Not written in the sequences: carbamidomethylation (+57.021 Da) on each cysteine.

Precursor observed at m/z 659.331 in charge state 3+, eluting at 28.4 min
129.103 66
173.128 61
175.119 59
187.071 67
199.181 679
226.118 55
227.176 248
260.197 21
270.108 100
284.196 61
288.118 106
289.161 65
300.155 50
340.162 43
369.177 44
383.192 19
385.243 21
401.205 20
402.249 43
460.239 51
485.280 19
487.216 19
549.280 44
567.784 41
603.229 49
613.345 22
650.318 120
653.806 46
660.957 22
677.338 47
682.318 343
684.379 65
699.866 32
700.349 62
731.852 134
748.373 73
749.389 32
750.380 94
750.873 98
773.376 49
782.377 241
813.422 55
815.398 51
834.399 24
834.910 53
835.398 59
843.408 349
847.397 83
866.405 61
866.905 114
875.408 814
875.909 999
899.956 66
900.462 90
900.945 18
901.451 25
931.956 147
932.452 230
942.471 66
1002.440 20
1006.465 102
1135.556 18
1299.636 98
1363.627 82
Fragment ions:
175.12,y1
289.16,y2
402.25,y3
549.28,y4
677.34,y5
748.37,y6
1006.47,y8
567.78,y9++
653.81,y11++
1363.63,y12
682.32,y12++
731.85,y13++
782.38,y14++
875.41,y16++
931.96,y17++
227.18,b2
284.20,b3
613.35,b6
1299.64,b13
650.32,b13++
901.45,b17++
485.28,y4-CH4SO
684.38,y6-CH4SO
813.42,y7-CH4SO
750.38,y14-CH4SO++
773.38,y14-H2O++
843.41,y16-CH4SO++
866.41,y16-H2O++
866.91,y16-NH3++
899.96,y17-CH4SO++
835.40,b16-H2O++
199.18,a2
187.07,internal-GE
270.11,internal-GET-H2O
288.12,internal-GET
300.16,internal-LGE
401.21,internal-LGET
875.91,y16++ isotope
900.46,y17-CH4SO++ isotope
932.45,y17++ isotope
Proposed peptide: LLGETVGGDKEEAQM[Oxidation]INR
Match confidence: 0.99
Modified residues: oxidation on M15
Calculated mass: 1974.9681 Da
Explained intensity: 86%
Cleavages seen: 15 of 17
Precursor neutral mass: 1974.971 Da

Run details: In terms of species, the sample is from Homo sapiens. Fragmentation technique: HCD.